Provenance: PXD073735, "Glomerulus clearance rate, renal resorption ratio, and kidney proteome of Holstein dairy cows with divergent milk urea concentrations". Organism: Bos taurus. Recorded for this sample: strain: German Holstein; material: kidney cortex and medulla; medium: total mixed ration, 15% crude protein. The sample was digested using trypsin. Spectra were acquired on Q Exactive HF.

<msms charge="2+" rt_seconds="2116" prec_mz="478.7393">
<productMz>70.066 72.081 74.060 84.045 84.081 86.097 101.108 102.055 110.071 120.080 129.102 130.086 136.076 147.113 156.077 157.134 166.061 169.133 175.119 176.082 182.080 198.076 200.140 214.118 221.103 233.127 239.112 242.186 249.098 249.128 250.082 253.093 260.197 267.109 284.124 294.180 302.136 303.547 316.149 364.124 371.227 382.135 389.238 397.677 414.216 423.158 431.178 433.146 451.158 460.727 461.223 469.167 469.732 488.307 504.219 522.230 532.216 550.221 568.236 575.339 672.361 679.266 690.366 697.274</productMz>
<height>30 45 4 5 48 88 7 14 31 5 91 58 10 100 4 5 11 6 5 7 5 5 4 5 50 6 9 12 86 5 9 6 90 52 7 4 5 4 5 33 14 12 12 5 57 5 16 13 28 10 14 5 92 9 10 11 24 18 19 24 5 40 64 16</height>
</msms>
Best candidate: EHDSVELK - secure, 99%
Chemical formula: C40H65N11O16
Calculated monoisotopic mass: 955.4611 Da
Precursor mass error: +3.1 ppm
Matched intensity: 82%
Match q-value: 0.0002
Organism: Bos taurus
Precursor neutral mass: 955.464 Da
Cleavage: one end was not made by the enzyme
Order not fixed by the main ion series: none
Fragment annotation:
147.113: y(1)
469.732: prec-H2O(2+)
129.102: y(1)-H2O
260.197: y(2)
86.097: imm. L/I
249.098: b(2)-H2O
690.366: y(6)
130.086: y(1)-NH3
414.216: y(7)(2+)
267.109: b(2)
84.081: imm. K-NH3
72.081: imm. V
679.266: b(6)-H2O
364.124: b(3)-H2O
110.071: imm. H
451.158: b(4)-H2O
575.339: y(5)
568.236: b(5)
550.221: b(5)-H2O
697.274: b(6)
431.178: internal DSVE
102.055: a(1)
371.227: y(3)-H2O
389.238: y(3)
382.135: b(3)
242.186: y(2)-H2O
488.307: y(4)
239.112: a(2)
101.108: imm. K
284.124: internal DSV-H2O
253.093: internal HD
84.045: imm. E-H2O
672.361: y(6)-H2O
302.136: internal DSV
469.167: b(4)
316.149: internal SVE